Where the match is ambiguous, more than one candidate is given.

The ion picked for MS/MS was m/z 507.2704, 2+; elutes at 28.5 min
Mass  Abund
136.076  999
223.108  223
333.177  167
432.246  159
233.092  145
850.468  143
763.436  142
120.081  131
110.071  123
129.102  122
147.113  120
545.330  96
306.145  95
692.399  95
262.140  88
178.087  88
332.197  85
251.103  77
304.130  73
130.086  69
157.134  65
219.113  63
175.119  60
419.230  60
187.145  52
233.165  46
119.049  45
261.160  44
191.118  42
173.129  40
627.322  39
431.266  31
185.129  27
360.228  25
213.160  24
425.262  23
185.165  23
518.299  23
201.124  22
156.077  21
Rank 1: YSAFIVADK
Certainty: 99%
Calculated monoisotopic mass: 1012.5229 Da
Matched intensity: 84%
Backbone bonds with an ion: 8 of 8
Precursor neutral mass: 1012.526 Da
Specificity: one end was not made by the enzyme
Identified fragments:
120.081	Imm-F
129.102	y1-H2O+
130.086	y1-NH3+
136.076	Imm-Y
147.113	y1+
185.165	internal IV-CO
191.118	internal AF-CO
213.160	internal IV
219.113	internal AF
223.108	a2+
233.092	b2-H2O+
233.165	internal FI-CO
251.103	b2+
261.160	internal FI
262.140	y2+
304.130	b3-H2O+
306.145	internal SAF
332.197	internal AFI
333.177	y3+
360.228	internal FIV
419.230	internal SAFI
431.266	internal AFIV
432.246	y4+
545.330	y5+
692.399	y6+
763.436	y7+
850.468	y8+

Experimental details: Protease used: trypsin. Precursors were fragmented using HCD.